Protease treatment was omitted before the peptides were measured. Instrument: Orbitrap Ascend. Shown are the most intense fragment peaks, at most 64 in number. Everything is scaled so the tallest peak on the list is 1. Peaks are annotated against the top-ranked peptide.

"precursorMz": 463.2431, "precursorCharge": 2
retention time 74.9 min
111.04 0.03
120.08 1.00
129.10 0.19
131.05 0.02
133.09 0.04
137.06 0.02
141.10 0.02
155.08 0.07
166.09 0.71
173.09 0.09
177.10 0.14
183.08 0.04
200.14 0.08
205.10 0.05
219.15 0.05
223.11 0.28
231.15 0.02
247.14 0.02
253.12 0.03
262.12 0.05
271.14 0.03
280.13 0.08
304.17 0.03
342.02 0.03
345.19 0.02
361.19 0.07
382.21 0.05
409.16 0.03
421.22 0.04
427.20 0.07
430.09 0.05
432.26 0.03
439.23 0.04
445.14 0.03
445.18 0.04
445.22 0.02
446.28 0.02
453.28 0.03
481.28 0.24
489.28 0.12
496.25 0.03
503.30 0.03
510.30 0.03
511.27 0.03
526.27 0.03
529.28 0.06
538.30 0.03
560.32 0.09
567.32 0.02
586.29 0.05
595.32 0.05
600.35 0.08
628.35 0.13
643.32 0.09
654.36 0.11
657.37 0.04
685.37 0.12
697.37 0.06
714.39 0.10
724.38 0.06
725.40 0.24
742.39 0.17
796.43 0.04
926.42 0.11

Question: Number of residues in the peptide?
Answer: 9 amino acid residues.

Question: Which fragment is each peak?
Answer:
y(1) +F 166.09
y(2) +G 223.11
y(3) +G 280.13
y(4) +F 427.20
y(5) +V 526.27
y(6) +K 654.36
y(7) +A 725.40
y(8) +A 796.43
y(2)-H2O 205.10
y(3)-H2O 262.12
b(2)-H2O 183.08
b(4)-H2O 382.21
b(5)-H2O 481.28
b(6)-H2O 628.35
b(7)-H2O 685.37
b(8)-H2O 742.39
a(2) 173.09
internal AK 200.14
internal VF-CO 219.15
internal VF 247.14
internal VFG 304.17
internal VFGG 361.19
internal KVFG 432.26
internal AKVF 446.28
Imm-F 120.08

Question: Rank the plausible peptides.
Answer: EAAKVFGGF
Posterior probability: 99%

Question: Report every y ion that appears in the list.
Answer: y1, y2, y3, y4, y5, y6, y7 and y8.

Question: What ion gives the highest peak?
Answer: Ion Imm-F is the peak at m/z 120.08: the immonium ion of phenylalanine.

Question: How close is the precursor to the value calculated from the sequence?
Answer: Calculated m/z: 463.2425; error: +1.2 ppm.

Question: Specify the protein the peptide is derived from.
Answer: Transcription factor HES-1 (HES1, Q14469), residues 211 to 219.